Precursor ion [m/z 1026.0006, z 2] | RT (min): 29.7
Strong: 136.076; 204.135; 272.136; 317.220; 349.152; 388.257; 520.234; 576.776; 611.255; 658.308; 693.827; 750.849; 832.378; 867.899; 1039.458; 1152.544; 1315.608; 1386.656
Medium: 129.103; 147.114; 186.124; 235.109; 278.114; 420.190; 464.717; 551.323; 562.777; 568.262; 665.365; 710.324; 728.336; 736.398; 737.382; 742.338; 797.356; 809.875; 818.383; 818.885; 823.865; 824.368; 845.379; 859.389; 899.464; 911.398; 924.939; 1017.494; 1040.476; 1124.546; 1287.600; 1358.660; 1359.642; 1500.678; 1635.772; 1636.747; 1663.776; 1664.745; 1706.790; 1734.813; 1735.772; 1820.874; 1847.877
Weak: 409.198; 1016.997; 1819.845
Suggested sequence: RDHSDVSNQLYANYAIGK
Assignment confidence: secure
Modified residues: none; Formula: C88H135N27O30; Calculated monoisotopic mass: 2049.9868 Da; Bond coverage: 15 of 17; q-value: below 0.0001; Measured neutral mass: 2049.987 Da; Order not shown by the fragments: R1-D2, S4-D5
Assignments: 129.103 (y1-18), 136.076 (imm. Y), 147.114 (y1), 186.124 (y2-18), 204.135 (y2), 235.109 (YA internal), 272.136 (b2), 278.114 (NY internal), 317.220 (y3), 349.152 (YAN internal), 388.257 (y4), 409.198 (b3), 420.190 (ANYA internal), 520.234 (b9^2+), 551.323 (y5), 568.262 (b10-17^2+), 576.776 (b10^2+), 611.255 (b5), 658.308 (b11^2+), 665.365 (y6), 693.827 (b12^2+), 710.324 (b6), 736.398 (y7), 742.338 (b13-17^2+), 750.849 (b13^2+), 797.356 (b7), 823.865 (b14-17^2+), 824.368 (b14-17^2+ 13C), 832.378 (b14^2+), 859.389 (b15-17^2+), 867.899 (b15^2+), 899.464 (y8), 911.398 (b8), 1016.997 (precursor-18^2+), 1017.494 (precursor-17^2+), 1039.458 (b9), 1124.546 (a10), 1152.544 (b10), 1315.608 (b11), 1386.656 (b12), 1500.678 (b13), 1847.877 (b16)

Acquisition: The protease used was trypsin. Method used for fragmentation: HCD.